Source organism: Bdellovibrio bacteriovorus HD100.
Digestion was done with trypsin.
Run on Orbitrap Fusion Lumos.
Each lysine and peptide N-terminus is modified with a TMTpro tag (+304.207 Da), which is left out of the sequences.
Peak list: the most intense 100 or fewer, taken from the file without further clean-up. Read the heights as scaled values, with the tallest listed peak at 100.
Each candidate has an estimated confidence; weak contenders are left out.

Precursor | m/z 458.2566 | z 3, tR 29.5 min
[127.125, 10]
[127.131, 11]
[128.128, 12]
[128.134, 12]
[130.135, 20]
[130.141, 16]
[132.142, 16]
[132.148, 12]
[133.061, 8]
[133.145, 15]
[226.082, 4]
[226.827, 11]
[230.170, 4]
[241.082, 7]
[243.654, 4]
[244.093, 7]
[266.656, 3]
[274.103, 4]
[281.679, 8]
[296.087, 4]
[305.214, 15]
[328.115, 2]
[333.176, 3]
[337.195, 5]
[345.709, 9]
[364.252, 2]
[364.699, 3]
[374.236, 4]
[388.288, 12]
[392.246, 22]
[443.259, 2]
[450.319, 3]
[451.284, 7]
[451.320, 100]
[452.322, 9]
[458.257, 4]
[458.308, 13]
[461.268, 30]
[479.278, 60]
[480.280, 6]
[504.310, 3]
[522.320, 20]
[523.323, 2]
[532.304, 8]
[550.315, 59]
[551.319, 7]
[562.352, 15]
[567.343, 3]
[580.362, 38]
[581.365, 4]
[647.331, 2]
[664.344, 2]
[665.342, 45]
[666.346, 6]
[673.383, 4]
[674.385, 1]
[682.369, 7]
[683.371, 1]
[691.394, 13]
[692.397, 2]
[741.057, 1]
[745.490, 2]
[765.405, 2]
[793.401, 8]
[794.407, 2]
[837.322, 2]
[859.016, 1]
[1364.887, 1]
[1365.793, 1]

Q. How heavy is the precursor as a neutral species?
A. It is 1371.748 Da, since (m/z − 1.00728) × 3 gives that value.

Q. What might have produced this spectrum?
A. SSADQEK (0.99)

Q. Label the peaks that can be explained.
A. y1 = 451.320; b2 = 479.278; b3 = 550.315; b4 = 665.342; y2 = 580.362; b2-H2O = 461.268; b1 = 392.246; a3 = 522.320; reporter = 130.135; reporter = 130.141; reporter = 132.142; reporter = 133.145; whole tag = 305.214; y2-H2O = 562.352; y3-NH3 = 691.394; reporter = 132.148; reporter = 128.134; reporter = 128.128; reporter = 127.131; reporter = 127.125; y1 iso1 = 452.322; y3-H2O++ = 345.709; b3-H2O = 532.304; y2-H2O++ = 281.679; b5 = 793.401; b3 iso1 = 551.319; DQ internal = 244.093; a2 = 451.284; b4 iso1 = 666.346; b2 iso1 = 480.280; y2 iso1 = 581.365; parent+++ = 458.257; SAD internal = 274.103; b4-H2O = 647.331; a3 iso1 = 523.323; a1 = 364.252; y3-NH3 iso1 = 692.397; b5 iso1 = 794.407; a5 = 765.405

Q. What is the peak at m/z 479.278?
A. m/z 479.278 is labelled b2, which refers to the first 2 residues (SS), charge 1+.

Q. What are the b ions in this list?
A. b1, b2, b3, b4 and b5.

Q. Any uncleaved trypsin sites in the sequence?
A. The peptide contains none.